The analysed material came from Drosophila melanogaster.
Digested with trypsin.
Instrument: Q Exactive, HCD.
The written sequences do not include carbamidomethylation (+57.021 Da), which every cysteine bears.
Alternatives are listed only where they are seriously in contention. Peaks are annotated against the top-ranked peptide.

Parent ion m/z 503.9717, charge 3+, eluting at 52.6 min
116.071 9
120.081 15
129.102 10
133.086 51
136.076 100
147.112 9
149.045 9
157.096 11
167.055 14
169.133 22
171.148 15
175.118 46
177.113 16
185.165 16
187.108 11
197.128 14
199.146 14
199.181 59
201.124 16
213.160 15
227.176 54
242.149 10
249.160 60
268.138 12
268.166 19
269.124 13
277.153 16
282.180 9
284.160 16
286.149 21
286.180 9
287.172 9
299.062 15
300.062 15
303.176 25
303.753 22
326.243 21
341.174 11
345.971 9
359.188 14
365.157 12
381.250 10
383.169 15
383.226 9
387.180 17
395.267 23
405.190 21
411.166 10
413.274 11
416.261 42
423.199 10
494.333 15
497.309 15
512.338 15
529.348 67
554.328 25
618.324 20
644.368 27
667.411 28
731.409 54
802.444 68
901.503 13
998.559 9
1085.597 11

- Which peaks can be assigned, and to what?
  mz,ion
175.12,y1
303.18,y2
416.26,y3
529.35,y4
644.37,y5
731.41,y6
802.44,y7
901.50,y8
998.56,y9
1085.60,y10
227.18,b2
326.24,b3
512.34,b5
286.15,y2-17
494.33,b5-18
199.18,a2
268.17,internal-PVA
284.16,internal-VSP
383.23,internal-VVSP

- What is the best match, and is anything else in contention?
  #1 ILVVSPVASDLIQR	99%

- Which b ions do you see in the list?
  b2, b3 and b5.

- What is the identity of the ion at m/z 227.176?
  mz=227.176; ion=b2; description=the first 2 residues (IL), charge 1+

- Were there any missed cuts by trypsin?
  No.